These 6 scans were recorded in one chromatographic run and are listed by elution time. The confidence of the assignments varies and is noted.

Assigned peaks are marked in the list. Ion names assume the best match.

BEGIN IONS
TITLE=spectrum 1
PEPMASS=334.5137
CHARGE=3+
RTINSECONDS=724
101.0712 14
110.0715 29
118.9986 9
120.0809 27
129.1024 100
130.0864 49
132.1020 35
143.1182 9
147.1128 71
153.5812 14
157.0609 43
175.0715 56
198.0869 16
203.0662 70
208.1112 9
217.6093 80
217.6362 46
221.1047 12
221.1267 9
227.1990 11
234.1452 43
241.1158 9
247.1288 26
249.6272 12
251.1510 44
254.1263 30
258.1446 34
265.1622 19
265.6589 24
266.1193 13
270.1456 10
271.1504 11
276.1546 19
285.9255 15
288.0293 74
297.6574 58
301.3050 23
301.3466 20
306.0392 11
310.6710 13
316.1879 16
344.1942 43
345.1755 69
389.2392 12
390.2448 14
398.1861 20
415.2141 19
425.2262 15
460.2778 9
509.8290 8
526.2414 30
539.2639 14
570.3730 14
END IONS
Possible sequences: unknown

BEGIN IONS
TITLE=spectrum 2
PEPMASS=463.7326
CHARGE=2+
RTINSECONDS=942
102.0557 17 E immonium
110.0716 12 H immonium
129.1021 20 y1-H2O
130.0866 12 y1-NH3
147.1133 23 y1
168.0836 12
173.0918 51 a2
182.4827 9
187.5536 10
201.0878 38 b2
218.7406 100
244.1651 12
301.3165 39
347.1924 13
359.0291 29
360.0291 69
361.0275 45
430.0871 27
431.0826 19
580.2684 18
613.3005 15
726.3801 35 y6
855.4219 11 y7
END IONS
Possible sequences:
- AEAEEHLK [fair, 70%]

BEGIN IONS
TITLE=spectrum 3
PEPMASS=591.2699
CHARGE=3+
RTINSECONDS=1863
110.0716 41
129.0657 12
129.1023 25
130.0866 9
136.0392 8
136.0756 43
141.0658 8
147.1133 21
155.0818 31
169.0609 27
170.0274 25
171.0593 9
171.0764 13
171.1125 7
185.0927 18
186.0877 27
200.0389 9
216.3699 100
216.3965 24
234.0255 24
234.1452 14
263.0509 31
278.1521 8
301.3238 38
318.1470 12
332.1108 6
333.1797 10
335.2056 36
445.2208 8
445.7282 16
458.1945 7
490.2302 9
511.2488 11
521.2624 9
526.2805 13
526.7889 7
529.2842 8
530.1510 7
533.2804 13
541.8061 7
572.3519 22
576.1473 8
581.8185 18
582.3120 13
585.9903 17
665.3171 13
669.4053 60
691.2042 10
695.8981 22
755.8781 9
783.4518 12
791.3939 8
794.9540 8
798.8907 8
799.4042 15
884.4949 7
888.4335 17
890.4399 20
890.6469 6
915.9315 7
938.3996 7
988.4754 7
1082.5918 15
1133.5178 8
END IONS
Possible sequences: unidentified

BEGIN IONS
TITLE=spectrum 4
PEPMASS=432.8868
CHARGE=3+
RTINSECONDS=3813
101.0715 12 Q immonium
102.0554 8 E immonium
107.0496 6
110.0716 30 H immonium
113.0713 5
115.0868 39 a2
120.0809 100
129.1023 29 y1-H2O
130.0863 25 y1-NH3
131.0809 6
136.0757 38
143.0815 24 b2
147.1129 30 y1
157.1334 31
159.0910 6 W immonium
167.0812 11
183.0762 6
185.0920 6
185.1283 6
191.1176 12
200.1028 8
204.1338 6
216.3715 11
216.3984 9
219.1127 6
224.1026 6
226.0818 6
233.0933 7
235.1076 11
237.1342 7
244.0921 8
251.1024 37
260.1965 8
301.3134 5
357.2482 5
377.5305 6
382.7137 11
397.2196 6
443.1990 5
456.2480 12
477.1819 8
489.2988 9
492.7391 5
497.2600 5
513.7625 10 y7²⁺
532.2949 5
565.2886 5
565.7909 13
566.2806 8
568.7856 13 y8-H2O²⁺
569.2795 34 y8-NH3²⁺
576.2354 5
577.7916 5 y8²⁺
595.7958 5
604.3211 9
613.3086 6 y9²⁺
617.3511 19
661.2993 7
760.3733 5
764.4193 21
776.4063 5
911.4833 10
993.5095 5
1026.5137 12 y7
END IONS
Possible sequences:
- AAQRRHEDWK [tentative, 45%]

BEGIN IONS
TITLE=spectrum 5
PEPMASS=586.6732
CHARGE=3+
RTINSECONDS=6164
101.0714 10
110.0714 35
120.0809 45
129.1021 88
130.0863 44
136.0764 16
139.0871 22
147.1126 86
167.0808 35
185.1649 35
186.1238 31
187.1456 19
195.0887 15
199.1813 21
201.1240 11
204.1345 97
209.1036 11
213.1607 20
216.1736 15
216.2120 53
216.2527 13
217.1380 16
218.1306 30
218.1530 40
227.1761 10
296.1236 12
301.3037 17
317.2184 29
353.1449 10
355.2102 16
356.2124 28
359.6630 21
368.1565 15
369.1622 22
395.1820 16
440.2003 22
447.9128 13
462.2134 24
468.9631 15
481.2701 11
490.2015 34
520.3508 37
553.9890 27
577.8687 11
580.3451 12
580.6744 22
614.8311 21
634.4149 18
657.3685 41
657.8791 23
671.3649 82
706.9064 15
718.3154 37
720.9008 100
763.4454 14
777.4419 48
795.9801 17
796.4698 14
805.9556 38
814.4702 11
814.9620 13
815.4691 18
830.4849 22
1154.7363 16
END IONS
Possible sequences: no confident match

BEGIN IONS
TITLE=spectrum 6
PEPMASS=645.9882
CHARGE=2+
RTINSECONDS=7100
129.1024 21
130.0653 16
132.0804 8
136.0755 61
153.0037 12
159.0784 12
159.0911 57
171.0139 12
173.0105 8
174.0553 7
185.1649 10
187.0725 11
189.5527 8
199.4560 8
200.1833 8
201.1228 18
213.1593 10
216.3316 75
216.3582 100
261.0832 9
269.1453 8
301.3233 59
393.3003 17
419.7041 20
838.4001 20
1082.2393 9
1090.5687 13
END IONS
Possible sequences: unidentified

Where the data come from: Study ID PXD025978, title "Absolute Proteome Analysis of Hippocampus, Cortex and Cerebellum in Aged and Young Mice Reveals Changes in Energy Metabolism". Sample: Mus musculus. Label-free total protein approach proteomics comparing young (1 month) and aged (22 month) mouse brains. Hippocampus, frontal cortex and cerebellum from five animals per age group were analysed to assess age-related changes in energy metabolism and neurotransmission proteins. Recorded for this sample: strain: C57BL/10J; extract: SDS lysate, MED FASP LysC and trypsin digest. The proteins had been digested by trypsin. The spectra come from Q Exactive HF, and fragmentation was by HCD.